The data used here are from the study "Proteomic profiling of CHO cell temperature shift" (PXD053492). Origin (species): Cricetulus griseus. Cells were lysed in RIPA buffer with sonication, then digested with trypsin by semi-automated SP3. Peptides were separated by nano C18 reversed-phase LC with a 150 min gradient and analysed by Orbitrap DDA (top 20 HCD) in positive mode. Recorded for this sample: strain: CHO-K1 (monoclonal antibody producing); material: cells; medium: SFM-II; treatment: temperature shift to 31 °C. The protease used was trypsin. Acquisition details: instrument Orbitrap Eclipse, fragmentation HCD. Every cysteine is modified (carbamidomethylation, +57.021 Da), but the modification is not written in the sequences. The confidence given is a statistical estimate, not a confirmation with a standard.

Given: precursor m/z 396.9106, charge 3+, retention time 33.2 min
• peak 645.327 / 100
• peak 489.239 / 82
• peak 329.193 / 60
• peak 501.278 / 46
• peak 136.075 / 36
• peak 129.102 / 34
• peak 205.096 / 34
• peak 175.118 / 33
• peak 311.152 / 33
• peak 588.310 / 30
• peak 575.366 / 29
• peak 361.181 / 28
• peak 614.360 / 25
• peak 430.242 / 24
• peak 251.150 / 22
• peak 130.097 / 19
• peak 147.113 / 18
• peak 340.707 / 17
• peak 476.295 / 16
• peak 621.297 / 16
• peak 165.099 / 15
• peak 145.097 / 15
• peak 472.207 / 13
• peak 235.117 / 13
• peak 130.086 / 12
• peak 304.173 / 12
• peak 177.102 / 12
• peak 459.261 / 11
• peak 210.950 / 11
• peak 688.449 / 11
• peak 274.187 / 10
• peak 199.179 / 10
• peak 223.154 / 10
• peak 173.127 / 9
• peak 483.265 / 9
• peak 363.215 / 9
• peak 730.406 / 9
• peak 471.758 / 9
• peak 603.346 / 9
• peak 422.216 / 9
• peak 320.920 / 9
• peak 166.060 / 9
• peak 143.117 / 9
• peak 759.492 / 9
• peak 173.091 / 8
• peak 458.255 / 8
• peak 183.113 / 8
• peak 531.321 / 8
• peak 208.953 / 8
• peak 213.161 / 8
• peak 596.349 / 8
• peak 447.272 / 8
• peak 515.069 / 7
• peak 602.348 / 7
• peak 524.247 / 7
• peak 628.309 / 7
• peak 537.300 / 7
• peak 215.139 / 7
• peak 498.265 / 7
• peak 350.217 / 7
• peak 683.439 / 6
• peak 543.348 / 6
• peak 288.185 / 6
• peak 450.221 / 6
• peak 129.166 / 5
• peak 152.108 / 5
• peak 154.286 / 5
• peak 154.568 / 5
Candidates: {"KPHIVIATPGR": 0.99}
Modifications: none
Molecular formula: C54H93N17O13
Monoisotopic mass: 1187.7139 Da
Precursor error: -3.3 ppm
Backbone bonds with an ion: 7 of 10
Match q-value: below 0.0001
Order not fixed by the main ion series: K1-H3, P9-G10
Fragment ions: y1 175.118, y3 329.193, y3++ 165.099, y4 430.242, y5 501.278, y6 614.360, b3 363.215, b4 476.295, b5 575.366, b5++ 288.185, b6 688.449, b7 759.492, y5-H2O 483.265, y6-H2O 596.349, internal-HIV 350.217, internal-PHIV 447.272
Probably mixed in: FGVQADR/2 at m/z 396.70, with b2 205.096, y3 361.181, y4 489.239, y5 588.310, y6 645.327